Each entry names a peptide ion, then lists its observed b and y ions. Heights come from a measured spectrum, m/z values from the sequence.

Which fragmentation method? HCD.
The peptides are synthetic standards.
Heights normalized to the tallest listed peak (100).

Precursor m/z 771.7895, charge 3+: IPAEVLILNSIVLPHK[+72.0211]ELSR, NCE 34
	175.119,10 [y1]
	211.144,8 [b2]
	262.151,1 [y2]
	282.181,6 [b3]
	375.235,5 [y3]
	411.224,12 [b4]
	421.230,9 [y6 2+]
	469.756,23 [y7 2+]
	504.278,5 [y4]
	510.292,24 [b5]
	526.298,3 [y8 2+]
	623.376,21 [b6]
	632.375,9 [y10 2+]
	704.394,11 [y5]
	732.912,2 [y12 2+]
	736.460,18 [b7]
	789.454,2 [y13 2+]
	841.453,9 [y6]
	845.996,4 [y14 2+]
	849.544,5 [b8]
	902.538,3 [y15 2+]
	938.505,100 [y7]
	963.587,3 [b9]
	1016.594,2 [y17 2+]
	1050.619,5 [b10]
	1051.589,35 [y8]
	1150.658,35 [y9]
	1263.742,6 [y10]
	1350.774,9 [y11]
	1464.817,12 [y12]
	1577.901,8 [y13]
	1690.985,1 [y14]

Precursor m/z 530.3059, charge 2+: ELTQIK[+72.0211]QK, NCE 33
	147.113,16 [y1]
	243.134,21 [b2]
	275.171,24 [y2]
	294.689,1 [y4 2+]
	344.182,2 [b3]
	358.719,2 [y5 2+]
	409.243,6 [y6 2+]
	465.785,1 [y7 2+]
	472.240,3 [b4]
	475.287,100 [y3]
	585.324,1 [b5]
	588.372,79 [y4]
	716.430,34 [y5]
	785.440,1 [b6]
	817.478,82 [y6]
	930.562,3 [y7]

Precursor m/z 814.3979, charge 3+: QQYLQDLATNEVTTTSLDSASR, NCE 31
	175.119,25 [y1]
	257.124,22 [b2]
	262.151,8 [y2]
	268.127,4 [y5 2+]
	333.188,9 [y3]
	418.709,1 [y8 2+]
	420.188,10 [b3]
	420.220,40 [y4]
	469.233,5 [y9 2+]
	533.272,8 [b4]
	535.247,43 [y5]
	648.331,30 [y6]
	661.330,6 [b5]
	735.363,49 [y7]
	776.357,20 [b6]
	776.876,1 [y15 2+]
	833.418,4 [y16 2+]
	836.411,45 [y8]
	889.441,11 [b7]
	937.458,51 [y9]
	954.961,2 [y18 2+]
	960.479,17 [b8]
	1038.506,100 [y10]
	1061.526,7 [b9]
	1137.575,23 [y11]
	1175.569,1 [b10]
	1266.617,10 [y12]
	1304.612,3 [b11]
	1380.660,3 [y13]
	1403.680,2 [b12]
	1481.708,2 [y14]
	1552.745,1 [y15]
	1706.823,1 [b15]

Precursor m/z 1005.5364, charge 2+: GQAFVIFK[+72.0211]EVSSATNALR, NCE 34
	175.119,18 [y1]
	186.087,30 [b2]
	257.124,39 [b3]
	288.203,4 [y2]
	359.240,4 [y3]
	404.193,13 [b4]
	473.283,5 [y4]
	503.261,9 [b5]
	574.331,9 [y5]
	616.345,4 [b6]
	645.368,10 [y6]
	732.400,20 [y7]
	819.432,43 [y8]
	918.481,40 [b17 2+]
	918.500,40 [y9]
	1047.543,58 [y10]
	1247.659,56 [y11]
	1394.727,100 [y12]
	1507.812,74 [y13]
	1606.880,20 [y14]
	1753.948,4 [y15]

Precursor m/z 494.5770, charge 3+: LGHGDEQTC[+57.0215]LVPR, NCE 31
	136.589,1 [y2 2+]
	171.113,6 [b2]
	175.119,100 [y1]
	186.124,1 [y3 2+]
	272.172,47 [y2]
	305.135,3 [b6 2+]
	308.172,9 [b3]
	322.681,3 [y5 2+]
	365.193,9 [b4]
	369.164,7 [b7 2+]
	371.240,30 [y3]
	419.688,8 [b8 2+]
	437.234,1 [y7 2+]
	480.220,11 [b5]
	484.324,31 [y4]
	556.245,17 [b10 2+]
	605.780,1 [b11 2+]
	609.263,6 [b6]
	644.355,21 [y5]
	656.309,3 [y11 2+]
	737.321,6 [b7]
	745.403,14 [y6]
	838.369,3 [b8]
	998.400,3 [b9]
	1111.484,1 [b10]
	1210.552,1 [b11]

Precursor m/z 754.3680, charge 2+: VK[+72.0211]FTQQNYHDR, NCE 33
	175.119,17 [y1]
	290.146,9 [y2]
	300.192,54 [b2]
	427.205,11 [y3]
	447.260,12 [b3]
	531.242,4 [y8 2+]
	590.268,7 [y4]
	704.311,16 [y5]
	704.834,9 [y10 2+]
	832.370,20 [y6]
	960.428,21 [y7]
	1061.476,48 [y8]
	1208.544,100 [y9]

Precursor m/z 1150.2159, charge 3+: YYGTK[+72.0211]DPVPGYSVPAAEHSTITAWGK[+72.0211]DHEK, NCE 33
	276.155,82 [y2]
	327.134,77 [b2]
	413.214,100 [y3]
	486.233,67 [y7 2+]
	528.241,47 [y4]
	785.379,53 [y6]
	800.346,51 [b6]
	971.458,52 [y7]
	1143.543,64 [y9]
	1227.090,44 [y22 2+]

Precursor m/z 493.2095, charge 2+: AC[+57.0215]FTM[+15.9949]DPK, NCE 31
	147.113,10 [y1]
	232.075,1 [b2]
	244.166,100 [y2]
	359.193,5 [y3]
	377.676,1 [y6 2+]
	457.691,1 [y7 2+]
	506.228,8 [y4]
	607.276,31 [y5]
	754.344,57 [y6]